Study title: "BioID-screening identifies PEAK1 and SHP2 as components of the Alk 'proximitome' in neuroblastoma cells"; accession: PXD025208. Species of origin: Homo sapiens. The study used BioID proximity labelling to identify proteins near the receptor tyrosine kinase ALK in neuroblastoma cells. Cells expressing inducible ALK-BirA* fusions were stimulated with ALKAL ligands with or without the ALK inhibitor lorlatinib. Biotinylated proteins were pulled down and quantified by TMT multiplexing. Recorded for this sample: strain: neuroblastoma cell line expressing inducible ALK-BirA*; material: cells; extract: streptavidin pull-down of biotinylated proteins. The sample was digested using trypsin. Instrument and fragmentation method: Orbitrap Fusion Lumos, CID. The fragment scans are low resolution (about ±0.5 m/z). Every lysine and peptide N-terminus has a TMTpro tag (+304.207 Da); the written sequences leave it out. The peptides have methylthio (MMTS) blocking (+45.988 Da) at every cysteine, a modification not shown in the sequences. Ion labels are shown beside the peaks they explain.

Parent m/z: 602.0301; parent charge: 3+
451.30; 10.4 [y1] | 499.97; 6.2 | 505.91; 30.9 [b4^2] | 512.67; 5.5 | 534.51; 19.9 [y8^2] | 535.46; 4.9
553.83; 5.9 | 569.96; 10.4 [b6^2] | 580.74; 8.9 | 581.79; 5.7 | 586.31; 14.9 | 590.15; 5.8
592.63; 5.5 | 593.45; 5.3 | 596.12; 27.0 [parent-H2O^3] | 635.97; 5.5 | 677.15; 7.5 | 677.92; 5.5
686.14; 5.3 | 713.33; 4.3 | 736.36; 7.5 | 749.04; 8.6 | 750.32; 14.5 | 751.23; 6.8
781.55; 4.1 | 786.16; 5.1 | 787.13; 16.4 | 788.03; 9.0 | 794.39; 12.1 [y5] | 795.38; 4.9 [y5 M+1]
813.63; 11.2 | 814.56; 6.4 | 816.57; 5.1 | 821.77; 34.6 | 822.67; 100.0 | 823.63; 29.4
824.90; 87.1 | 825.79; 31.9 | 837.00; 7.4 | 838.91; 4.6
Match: KSADAGSQK 0.90
Monoisotopic mass: 1803.0672 Da | Precursor mass error: +0.7 ppm | Backbone bonds with an ion: 4 of 8 | Protein: Triple functional domain protein (TRIO, O75962) | Protein positions: 1808-1816 | Protein's organism: Homo sapiens